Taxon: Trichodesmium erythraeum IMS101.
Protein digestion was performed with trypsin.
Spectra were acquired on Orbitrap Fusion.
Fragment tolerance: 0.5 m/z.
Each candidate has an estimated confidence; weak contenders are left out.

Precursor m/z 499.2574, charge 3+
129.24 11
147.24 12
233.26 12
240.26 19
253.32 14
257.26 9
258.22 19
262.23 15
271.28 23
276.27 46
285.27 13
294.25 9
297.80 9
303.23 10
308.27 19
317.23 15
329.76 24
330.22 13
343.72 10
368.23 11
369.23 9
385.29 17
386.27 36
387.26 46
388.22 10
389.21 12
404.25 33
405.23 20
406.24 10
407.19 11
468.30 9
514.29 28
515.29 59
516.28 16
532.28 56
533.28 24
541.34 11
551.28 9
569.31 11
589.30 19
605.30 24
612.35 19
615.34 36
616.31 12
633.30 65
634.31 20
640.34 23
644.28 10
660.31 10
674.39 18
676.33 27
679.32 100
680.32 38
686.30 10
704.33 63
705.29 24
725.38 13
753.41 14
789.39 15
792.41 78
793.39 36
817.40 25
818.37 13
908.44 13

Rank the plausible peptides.
LRDM[+15.9949]TALFQQEK, almost certain, 99%

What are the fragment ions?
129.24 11 ?
147.24 12 y_1
233.26 12 ?
240.26 19 ?
253.32 14 ?
257.26 9 ?
258.22 19 ?
262.23 15 ?
271.28 23 ?
276.27 46 y_2
285.27 13 ?
294.25 9 ?
297.80 9 ?
303.23 10 ?
308.27 19 ?
317.23 15 b_5^2
329.76 24 ?
330.22 13 ?
343.72 10 ?
368.23 11 b_3-NH3
369.23 9 ?
385.29 17 b_3
386.27 36 ?
387.26 46 ?
388.22 10 ?
389.21 12 ?
404.25 33 y_3
405.23 20 ?
406.24 10 ?
407.19 11 ?
468.30 9 ?
514.29 28 b_4-H2O or y_4-H2O
515.29 59 y_4-NH3 or b_4-NH3
516.28 16 ?
532.28 56 y_4 or b_4
533.28 24 ?
541.34 11 ?
551.28 9 ?
569.31 11 ?
589.30 19 ?
605.30 24 ?
612.35 19 ?
615.34 36 ?
616.31 12 ?
633.30 65 b_5
634.31 20 b_5 iso1
640.34 23 ?
644.28 10 ?
660.31 10 ?
674.39 18 ?
676.33 27 ?
679.32 100 y_5
680.32 38 y_5 iso1
686.30 10 b_6-H2O
704.33 63 b_6
705.29 24 b_6 iso1
725.38 13 ?
753.41 14 ?
789.39 15 ?
792.41 78 y_6
793.39 36 y_6 iso1
817.40 25 b_7
818.37 13 b_7 iso1
908.44 13 ?